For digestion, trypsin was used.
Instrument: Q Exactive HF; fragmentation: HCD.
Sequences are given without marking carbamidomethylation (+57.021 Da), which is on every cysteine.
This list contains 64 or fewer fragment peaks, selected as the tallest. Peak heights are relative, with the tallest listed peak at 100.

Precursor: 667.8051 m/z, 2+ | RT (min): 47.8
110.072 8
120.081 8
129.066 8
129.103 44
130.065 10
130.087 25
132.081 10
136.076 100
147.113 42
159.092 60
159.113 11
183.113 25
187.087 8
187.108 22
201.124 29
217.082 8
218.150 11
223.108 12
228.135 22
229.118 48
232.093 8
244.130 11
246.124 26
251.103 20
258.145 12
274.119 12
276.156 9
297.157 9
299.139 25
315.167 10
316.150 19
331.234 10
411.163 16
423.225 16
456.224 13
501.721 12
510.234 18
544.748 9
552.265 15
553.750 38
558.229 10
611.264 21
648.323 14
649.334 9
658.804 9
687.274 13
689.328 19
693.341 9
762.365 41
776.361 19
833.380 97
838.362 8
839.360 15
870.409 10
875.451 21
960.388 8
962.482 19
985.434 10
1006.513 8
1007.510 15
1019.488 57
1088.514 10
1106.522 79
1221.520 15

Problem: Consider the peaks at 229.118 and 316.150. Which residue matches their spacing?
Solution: Measured gap 87.032 versus residue mass 87.032: a match to serine (S).

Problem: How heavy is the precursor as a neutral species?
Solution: 1333.596 Da, obtained as 2 × (m/z − 1.00728).

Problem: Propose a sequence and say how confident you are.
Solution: LDSWGSHEFEK
Probability: 99%

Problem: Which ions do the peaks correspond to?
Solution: y7 at 833.380, imm. W at 159.092, b2 at 229.118, y1-H2O at 129.103, y1 at 147.113, y9++ at 553.750, a2 at 201.124, internal SW-CO at 246.124, y1-NH3 at 130.087, y10++ at 611.264, b3 at 316.150, y6 at 776.361, y5 at 689.328, y8++ at 510.234, y3 at 423.225, internal GSHE at 411.163, y10 at 1221.520, y4 at 552.265, y8-NH3++ at 501.721, y2-H2O at 258.145, internal SW at 274.119, y9-H2O++ at 544.748, y2 at 276.156, prec-H2O++ at 658.804, imm. F at 120.081, imm. H at 110.072

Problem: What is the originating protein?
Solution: Alpha-xylosidase (PBR_1772, D8DW61), residues 445 to 455.